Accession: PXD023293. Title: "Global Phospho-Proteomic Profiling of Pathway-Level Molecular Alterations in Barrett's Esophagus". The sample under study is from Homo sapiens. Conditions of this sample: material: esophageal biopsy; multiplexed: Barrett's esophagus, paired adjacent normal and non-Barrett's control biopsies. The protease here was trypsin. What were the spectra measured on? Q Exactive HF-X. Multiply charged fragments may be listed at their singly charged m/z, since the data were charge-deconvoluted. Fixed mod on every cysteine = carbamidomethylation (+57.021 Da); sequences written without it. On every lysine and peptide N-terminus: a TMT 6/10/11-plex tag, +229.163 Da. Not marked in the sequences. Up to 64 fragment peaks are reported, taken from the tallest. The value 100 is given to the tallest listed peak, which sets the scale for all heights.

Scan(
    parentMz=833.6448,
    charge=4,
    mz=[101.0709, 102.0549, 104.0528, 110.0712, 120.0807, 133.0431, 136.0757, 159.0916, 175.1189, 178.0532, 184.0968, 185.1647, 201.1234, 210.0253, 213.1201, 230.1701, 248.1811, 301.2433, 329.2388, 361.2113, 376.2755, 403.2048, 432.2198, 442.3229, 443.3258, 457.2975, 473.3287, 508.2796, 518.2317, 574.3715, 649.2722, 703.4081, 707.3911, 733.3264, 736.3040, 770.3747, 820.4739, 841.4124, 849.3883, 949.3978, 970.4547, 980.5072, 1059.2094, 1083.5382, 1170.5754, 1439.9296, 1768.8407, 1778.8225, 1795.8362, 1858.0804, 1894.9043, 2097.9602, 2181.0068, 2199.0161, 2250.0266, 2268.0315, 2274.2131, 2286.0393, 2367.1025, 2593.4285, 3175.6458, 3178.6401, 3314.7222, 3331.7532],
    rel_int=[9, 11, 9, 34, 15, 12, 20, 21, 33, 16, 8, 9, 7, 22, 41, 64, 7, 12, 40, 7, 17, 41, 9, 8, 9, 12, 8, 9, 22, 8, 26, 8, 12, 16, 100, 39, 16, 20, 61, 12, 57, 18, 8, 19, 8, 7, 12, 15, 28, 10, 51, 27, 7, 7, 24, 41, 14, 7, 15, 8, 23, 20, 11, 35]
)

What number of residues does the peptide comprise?
A total of 27 residues.

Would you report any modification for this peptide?
No, none to report.

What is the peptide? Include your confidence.
1. MFFDAELSQMQTHVSDTSVVLSMDNNR: confident

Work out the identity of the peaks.
- 736.3040: y6
- 230.1701: intact tag
- 849.3883: y7
- 970.4547: b6
- 1894.9043: b14
- 2268.0315: b18-NH3
- 403.2048: y3
- 770.3747: b4
- 110.0712: imm H
- 175.1189: y1
- 1795.8362: b13
- 649.2722: y5
- 518.2317: y4
- 841.4124: b5
- 1083.5382: b7
- 1778.8225: b13-NH3
- 2367.1025: b19-NH3
- 120.0807: imm F
- 102.0549: imm E
- 104.0528: imm M
- 101.0709: imm Q
- 508.2796: b2
- 1170.5754: b8
- 361.2113: b1
- 201.1234: LS internal

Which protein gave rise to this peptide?
Keratin, type II cytoskeletal 5 (KRT5, P13647), residues 305 to 331.

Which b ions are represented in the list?
b1, b2, b4, b5, b6, b7, b8, b13 and b14.